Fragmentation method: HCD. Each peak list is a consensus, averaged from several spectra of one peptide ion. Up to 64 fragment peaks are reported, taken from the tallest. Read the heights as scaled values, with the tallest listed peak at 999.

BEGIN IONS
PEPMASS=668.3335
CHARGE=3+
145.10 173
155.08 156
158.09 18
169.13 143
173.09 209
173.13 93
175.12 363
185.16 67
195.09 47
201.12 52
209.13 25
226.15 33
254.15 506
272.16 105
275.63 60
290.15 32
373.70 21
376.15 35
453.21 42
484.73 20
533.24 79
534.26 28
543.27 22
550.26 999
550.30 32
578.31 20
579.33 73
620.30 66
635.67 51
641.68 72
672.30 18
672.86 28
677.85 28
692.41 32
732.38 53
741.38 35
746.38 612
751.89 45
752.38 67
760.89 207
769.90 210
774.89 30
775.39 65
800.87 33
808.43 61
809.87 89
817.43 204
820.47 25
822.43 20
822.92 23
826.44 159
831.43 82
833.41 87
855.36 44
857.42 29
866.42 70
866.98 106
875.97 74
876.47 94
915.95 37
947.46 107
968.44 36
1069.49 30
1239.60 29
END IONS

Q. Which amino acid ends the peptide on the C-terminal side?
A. Arginine (R).

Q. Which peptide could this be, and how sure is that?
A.
* ATVLGHIQRGGS[Phospho]PVPYDR	0.99

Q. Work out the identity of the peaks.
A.
145.10: a2
155.08: b2-H2O
158.09: y1-NH3
173.09: b2
173.13: TV-CO internal
175.12: y1
195.09: GH internal
201.12: TV internal
254.15: b3-H2O
272.16: b3
275.63: y4++
290.15: y2
373.70: y6++
376.15: PYD internal
453.21: y3
533.24: y4-NH3
543.27: y10-H3PO4++
550.26: y4
579.33: b6
620.30: b12-H2O++
635.67: parent-H3PO4+++
692.41: b7
732.38: y13-H3PO4++
746.38: y6
760.89: y14-H3PO4++
800.87: y14-H2O++
809.87: y14++
817.43: y15-H3PO4++
820.47: b8
866.42: y15++
915.95: y16++
1239.60: b12-H2O

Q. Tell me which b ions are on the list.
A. b2, b3, b6, b7 and b8.

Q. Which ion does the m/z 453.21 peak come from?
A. At m/z 453.21: y3, corresponding to the last 3 residues (YDR), charge 1+.